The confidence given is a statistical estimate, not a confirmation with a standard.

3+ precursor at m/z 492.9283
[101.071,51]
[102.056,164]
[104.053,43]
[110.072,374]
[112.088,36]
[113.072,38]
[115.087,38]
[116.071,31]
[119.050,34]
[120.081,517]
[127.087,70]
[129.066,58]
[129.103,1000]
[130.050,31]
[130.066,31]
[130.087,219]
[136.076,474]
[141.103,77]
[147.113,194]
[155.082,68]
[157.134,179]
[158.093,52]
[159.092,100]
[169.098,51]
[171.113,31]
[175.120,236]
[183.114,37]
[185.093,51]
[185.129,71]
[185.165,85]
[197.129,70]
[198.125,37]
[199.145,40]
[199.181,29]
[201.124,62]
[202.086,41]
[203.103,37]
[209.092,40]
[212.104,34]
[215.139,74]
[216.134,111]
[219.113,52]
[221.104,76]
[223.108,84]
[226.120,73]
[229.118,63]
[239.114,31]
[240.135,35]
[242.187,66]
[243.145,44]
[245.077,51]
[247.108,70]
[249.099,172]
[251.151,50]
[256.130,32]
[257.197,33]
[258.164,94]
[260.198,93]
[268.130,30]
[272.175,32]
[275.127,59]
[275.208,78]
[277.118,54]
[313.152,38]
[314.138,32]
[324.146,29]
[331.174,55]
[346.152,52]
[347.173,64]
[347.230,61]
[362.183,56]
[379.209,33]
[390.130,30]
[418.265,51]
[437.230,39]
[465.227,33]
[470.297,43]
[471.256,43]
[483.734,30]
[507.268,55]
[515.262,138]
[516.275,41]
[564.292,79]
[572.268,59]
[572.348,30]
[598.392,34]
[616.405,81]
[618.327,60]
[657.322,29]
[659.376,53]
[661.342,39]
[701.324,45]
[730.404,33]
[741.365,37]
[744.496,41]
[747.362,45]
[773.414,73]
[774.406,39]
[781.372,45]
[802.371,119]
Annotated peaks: 260.198 -> y2, 347.230 -> y3, 418.265 -> y4, 258.164 -> y5^2, 572.348 -> y6, 659.376 -> y7, 730.404 -> y8, 243.145 -> b2, 471.256 -> b4, 618.327 -> b5, 747.362 -> b6, 242.187 -> y2-H2O, 201.124 -> y4-NH3^2, 226.120 -> b2-NH3, 113.072 -> b2-H2O^2, 102.056 -> Imm-E, 120.081 -> Imm-F
Rank 1: NKVEFEASGPASKL
ID confidence: 0.99
Formula: C65H105N17O22; Precursor error: +0.7 ppm; Bonds covered: 10 of 13; Source protein: Fumarylacetoacetate hydrolase (NCU07506, V5INW5); Observed mass: 1475.763 Da; Residues whose order the peaks leave open: N1-K2, V3-E4, K13-L14

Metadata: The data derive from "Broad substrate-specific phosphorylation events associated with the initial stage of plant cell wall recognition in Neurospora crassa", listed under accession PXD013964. Organism(s): Neurospora crassa. Mycelia lysed, reduced, alkylated, trypsin digested, C18 desalted; 200 µg peptides enriched for phosphopeptides by Fe3+-NTA IMAC; label-free LC-MS/MS on Q Exactive (HF) for global and phospho-proteome. Conditions of this sample: strain: FGSC 2489; genotype: wild type; medium: Vogel's salts, pre-grown on 2% sucrose; treatment: D-galacturonic acid + L-rhamnose; dose: 1 mM each; time: 2 minute. Proteolytic enzyme: trypsin.